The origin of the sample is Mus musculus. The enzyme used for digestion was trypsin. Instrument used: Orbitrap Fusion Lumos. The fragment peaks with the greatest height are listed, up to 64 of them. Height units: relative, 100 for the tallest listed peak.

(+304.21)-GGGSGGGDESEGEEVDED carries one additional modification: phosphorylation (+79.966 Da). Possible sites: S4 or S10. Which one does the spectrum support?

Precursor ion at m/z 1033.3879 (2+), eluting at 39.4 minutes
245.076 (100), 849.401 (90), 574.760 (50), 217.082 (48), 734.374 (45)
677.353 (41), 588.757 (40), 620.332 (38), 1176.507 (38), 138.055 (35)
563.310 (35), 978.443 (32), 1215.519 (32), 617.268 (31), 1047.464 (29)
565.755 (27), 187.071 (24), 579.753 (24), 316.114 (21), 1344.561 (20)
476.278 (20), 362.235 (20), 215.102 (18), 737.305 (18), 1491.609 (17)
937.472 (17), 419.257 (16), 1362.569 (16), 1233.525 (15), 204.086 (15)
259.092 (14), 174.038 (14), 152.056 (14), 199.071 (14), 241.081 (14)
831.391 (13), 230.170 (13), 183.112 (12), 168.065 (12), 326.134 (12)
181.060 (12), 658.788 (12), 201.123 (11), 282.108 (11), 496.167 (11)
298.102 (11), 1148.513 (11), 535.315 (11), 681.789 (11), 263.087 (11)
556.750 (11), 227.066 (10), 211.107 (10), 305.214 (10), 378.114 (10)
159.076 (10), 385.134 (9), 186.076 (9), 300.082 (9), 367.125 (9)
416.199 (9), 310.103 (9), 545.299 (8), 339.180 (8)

For b6+ at 677.353, b7+ at 734.374 and b8+ at 849.401, S10 gives a match and placement on S4 gives none. It sits on S10: (+304.21)-GGGSGGGDES(+79.97)EGEEVDED.

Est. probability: 99%
Ion assignments: int(EG-CO) (159.076), int(EG) (187.071), int(VD) (215.102), int(EE-H2O) (241.081), y2-H2O+ (245.076), int(EE) (259.092), y2+ (263.087), int(EGE-H2O) (298.102), whole tag (305.214), int(EGE) (316.114), b1+ (362.235), y3+ (378.114), b2+ (419.257), b3+ (476.278), a4+ (535.315), b4-H2O+ (545.299), b4+ (563.310), b5+ (620.332), b6+ (677.353), b7+ (734.374), b8-H2O+ (831.391), b8+ (849.401), b9+ (978.443), b10-H3PO4+ (1047.464), b11-H3PO4+ (1176.507), b12-H3PO4+ (1233.525), b13-H3PO4+ (1362.569), b14-H3PO4+ (1491.609)